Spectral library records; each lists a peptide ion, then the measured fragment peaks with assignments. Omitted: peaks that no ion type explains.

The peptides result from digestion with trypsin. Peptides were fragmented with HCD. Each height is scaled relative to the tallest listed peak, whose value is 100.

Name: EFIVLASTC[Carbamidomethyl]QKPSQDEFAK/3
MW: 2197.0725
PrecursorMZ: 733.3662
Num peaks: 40
120.081 51 Imm-F
129.102 51 y1-H2O
130.086 12 y1-NH3
147.113 26 y1
157.133 5 int. LA-CO
185.128 10 int. LA
185.165 28 int. IV-CO
201.123 4 y2-NH3
213.160 23 int. IV
218.150 15 y2
226.155 10 int. KP
233.164 4 int. FI-CO
249.123 74 a2
257.159 4 int. QK
259.109 24 b2-H2O
261.159 4 int. FI
277.118 83 b2
289.096 11 int. C[Carbamidomethyl]Q
365.218 14 y3
372.192 50 b3-H2O
390.201 41 b3
417.194 9 int. C[Carbamidomethyl]QK
428.179 3 int. PSQD
471.260 27 b4-H2O
489.271 10 b4
494.259 13 y4
669.308 10 y11++
719.834 15 y12++
754.348 3 y13-H2O++
763.352 50 y13++
798.868 85 y14++
846.401 4 y15-H2O++
855.412 89 y15++
904.944 65 y16++
921.430 100 y8
961.490 25 y17++
1049.522 18 y9
1160.550 4 y10-NH3
1177.573 4 y10
1337.618 9 y11
Match probability: 99%

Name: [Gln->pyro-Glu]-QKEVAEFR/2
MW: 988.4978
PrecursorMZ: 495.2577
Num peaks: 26
120.081 12 Imm-F
129.113 4 Imm-R
143.118 3 int. VA-CO
171.113 3 int. VA
175.119 24 y1
201.087 5 int. AE
201.123 18 int. EV-CO
222.123 25 b2-H2O
223.108 3 b2-NH3
229.117 6 int. EV
240.134 60 b2
300.155 3 int. EVA
305.158 4 y2-NH3
311.171 4 y5++
322.188 61 y2
341.181 3 a3
351.166 32 b3-H2O
369.177 38 b3
440.248 12 a4
451.229 24 y3
468.244 19 b4
486.252 16 parent-H2O++
522.267 100 y4
621.335 73 y5
732.367 11 y6-H2O
750.378 77 y6
Match probability: 99%

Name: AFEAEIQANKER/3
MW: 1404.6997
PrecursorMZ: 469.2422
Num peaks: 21
120.081 100 Imm-F
175.119 32 y1
191.118 59 a2
219.113 17 b2
304.162 5 y2
330.128 9 int. EAE
364.689 5 y6-NH3++
373.205 3 y6++
429.742 11 y7++
432.257 3 y3
463.239 6 parent-H2O+++
485.260 8 y8-H2O++
494.265 8 y8++
529.785 20 y9++
546.297 8 y4
585.298 21 y10-H2O++
594.304 26 y10++
617.337 23 y5
745.396 32 y6
858.479 16 y7
987.522 6 y8
Match probability: 99%

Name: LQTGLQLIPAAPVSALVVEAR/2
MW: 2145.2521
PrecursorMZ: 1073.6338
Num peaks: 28
175.118 2 y1
242.149 6 b2
246.155 2 y2
272.159 3 int. TGL
299.171 2 int. GLQ
382.209 2 b4-H2O
383.192 2 b4-NH3
400.219 5 b4
412.256 3 int. GLQL
485.309 3 a5
495.294 3 b5-H2O
496.279 2 b5-NH3
513.303 8 b5
623.351 2 b6-H2O
624.333 5 b6-NH3
641.360 4 b6
726.449 2 a7
736.430 5 b7-H2O
754.448 8 b7
849.522 3 b8-H2O
850.506 4 b8-NH3
867.529 4 b8
1040.609 8 y10
1111.642 3 y11
1279.734 100 y13
1392.820 12 y14
1505.901 7 y15
1633.955 4 y16
Match probability: 98%